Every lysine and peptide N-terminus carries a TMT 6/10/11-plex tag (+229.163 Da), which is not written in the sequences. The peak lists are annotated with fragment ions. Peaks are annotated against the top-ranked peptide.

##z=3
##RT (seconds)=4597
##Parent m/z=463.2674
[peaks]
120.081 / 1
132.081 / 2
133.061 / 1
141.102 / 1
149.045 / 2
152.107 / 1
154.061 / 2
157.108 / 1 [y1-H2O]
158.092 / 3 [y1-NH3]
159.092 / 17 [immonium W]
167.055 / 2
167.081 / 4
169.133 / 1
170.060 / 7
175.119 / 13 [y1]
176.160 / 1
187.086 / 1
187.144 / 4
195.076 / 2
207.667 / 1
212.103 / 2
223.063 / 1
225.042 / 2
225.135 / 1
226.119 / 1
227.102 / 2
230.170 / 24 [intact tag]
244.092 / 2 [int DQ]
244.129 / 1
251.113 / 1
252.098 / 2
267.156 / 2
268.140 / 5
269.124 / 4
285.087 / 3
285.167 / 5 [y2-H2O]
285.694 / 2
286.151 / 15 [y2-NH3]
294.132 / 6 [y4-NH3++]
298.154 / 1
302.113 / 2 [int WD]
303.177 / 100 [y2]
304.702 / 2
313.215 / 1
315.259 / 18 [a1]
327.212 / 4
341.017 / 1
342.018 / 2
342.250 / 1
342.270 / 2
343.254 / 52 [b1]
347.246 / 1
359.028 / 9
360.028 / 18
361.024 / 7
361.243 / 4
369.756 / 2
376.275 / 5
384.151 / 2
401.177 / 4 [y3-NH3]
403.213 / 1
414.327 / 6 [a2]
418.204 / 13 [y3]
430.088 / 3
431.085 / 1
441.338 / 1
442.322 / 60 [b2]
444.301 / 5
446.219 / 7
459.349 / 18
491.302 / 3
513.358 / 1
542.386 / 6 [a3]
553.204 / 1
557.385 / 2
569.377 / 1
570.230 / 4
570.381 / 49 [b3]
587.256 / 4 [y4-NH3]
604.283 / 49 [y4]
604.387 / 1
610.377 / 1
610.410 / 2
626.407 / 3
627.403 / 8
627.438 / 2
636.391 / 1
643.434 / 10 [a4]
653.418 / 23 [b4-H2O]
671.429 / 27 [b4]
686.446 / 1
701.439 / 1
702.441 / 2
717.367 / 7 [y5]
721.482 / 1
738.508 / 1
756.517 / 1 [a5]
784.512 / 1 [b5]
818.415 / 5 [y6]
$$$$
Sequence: IVQTIWDQR
Reliability: near certain, 99%
Other contenders: none close
Molecular formula: C60[13C]4H103N16[15N]O17
Calculated mass: 1386.7822 Da
Precursor mass error: -1.3 ppm
Matched intensity: 72%
Cleavages seen: 8 of 8
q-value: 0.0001
Protein match: Tetraspanin (Tsp42Ed, Q7JWV7)
Residues: 117-125
Neutral mass: 1386.780 Da

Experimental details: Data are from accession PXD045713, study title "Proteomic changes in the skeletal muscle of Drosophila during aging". Organism: Drosophila melanogaster. Recorded for this sample: run type: fraction series; strain: w1118; material: thorax (skeletal muscle), male; mixed conditions: age 1 week and 8 weeks; fraction: 6. Digest: trypsin. Run on Orbitrap Fusion, fragmented with HCD.